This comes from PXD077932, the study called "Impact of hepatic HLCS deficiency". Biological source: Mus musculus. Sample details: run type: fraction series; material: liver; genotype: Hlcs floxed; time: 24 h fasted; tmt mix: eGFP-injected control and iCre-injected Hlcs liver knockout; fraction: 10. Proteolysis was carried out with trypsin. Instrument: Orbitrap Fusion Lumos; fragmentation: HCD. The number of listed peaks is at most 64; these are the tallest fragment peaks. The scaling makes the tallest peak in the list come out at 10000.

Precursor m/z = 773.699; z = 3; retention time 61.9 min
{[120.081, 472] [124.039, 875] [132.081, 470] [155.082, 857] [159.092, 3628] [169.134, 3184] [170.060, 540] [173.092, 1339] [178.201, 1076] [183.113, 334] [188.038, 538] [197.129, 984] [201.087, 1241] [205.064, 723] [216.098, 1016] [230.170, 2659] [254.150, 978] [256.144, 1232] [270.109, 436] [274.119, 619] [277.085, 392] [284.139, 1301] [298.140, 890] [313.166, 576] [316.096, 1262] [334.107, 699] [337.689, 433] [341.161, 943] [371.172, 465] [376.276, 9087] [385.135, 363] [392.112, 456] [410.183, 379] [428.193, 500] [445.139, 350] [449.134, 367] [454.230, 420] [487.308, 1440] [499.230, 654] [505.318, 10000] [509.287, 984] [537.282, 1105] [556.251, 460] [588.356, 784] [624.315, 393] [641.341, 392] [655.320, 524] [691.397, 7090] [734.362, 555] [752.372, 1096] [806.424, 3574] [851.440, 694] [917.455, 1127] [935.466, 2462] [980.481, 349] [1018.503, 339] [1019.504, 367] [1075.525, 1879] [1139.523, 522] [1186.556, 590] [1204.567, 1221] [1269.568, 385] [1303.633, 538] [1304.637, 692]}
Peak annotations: y1 +K[TMT6plex] 376.276; y2 +E 505.318; y3 +W 691.397; y4 +D 806.424; y5 +E 935.466; y7 +GM[Oxidation] 1139.523; b2 +AE 201.087; b3 +P 298.140; b5 +VG 454.230; y2-H2O 487.308; y3-NH3++ 337.689; y5-H2O 917.455; y6-CH4SO 1018.503; y7-CH4SO 1075.525; y8-CH4SO 1204.567; y9-CH4SO 1303.633; a2 173.092; int(GP) 155.082; int(PV-CO) 169.134; int(PV) 197.129; int(GM[Oxidation]) 205.064; int(SQ) 216.098; int(PVG) 254.150; int(PW-CO) 256.144; int(WS) 274.119; int(M[Oxidation]E) 277.085; int(PW) 284.139; int(EGM[Oxidation]-H2O) 316.096; int(EGM[Oxidation]) 334.107; int(GPW) 341.161; int(PWS) 371.172; int(M[Oxidation]ED) 392.112; int(GPWS) 428.193; int(GM[Oxidation]ED) 449.134; int(PWSQ) 499.230; int(PVGPW) 537.282; int(PVGPWS) 624.315; immonium W 159.092; tag ion 230.170; y6-CH4SO 13C 1019.504; y9-CH4SO 13C 1304.637
Assignment: AEPVGPWSQVEGM[Oxidation]EDWEK[TMT6plex] (98%)
Modifications: oxidation on M13 and a TMT 6/10/11-plex tag on K18; Elemental formula: C100[13C]4H152N23[15N]O34S; Share of listed intensity explained: 84%; Cleavages seen: 9 of 17; Protein match: Zinc-alpha-2-glycoprotein (Azgp1, Q64726); Observed mass: 2318.075 Da; Order not shown by the fragments: A1-E2, V4-G5, P6-E11, G12-M13